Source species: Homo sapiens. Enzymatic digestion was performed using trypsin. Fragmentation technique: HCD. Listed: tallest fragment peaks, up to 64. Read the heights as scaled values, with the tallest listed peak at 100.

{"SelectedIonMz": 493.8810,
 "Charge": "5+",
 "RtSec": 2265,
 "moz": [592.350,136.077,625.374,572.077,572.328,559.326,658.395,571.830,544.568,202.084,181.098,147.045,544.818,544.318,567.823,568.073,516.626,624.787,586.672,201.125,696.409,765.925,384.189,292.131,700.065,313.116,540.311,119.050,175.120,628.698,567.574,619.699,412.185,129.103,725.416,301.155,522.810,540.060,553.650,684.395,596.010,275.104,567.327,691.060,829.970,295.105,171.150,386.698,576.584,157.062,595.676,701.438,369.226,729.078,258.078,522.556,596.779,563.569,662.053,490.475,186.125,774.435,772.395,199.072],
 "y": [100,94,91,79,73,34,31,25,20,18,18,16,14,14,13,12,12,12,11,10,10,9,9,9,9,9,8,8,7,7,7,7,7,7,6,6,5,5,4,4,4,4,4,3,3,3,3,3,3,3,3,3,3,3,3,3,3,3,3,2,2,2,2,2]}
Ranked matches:
  YQSNVVVKYHFRSRSVLVQR | probable
PTMs: none
Monoisotopic mass: 2464.3451 Da
Mass error: +9.5 ppm
Taxon: Homo sapiens
Precursor neutral mass: 2464.369 Da
Residues the ladder does not order: Y1-Q2, Y9-R14, S15-Q19
Ion assignments: 136.077 = imm. Y; 175.120 = y1; 202.084 = int(SN); 275.104 = b2-NH3; 292.131 = b2; 301.155 = int(SNV); 490.475 = prec-NH3^5+; 516.626 = y12^3+; 559.326 = y13^3+; 592.350 = y14^3+; 625.374 = y15^3+; 658.395 = y16^3+; 696.409 = y17^3+; 701.438 = y6; 725.416 = y18^3+; 765.925 = y12-NH3^2+; 772.395 = b7-H2O; 774.435 = y12^2+; 829.970 = y13-NH3^2+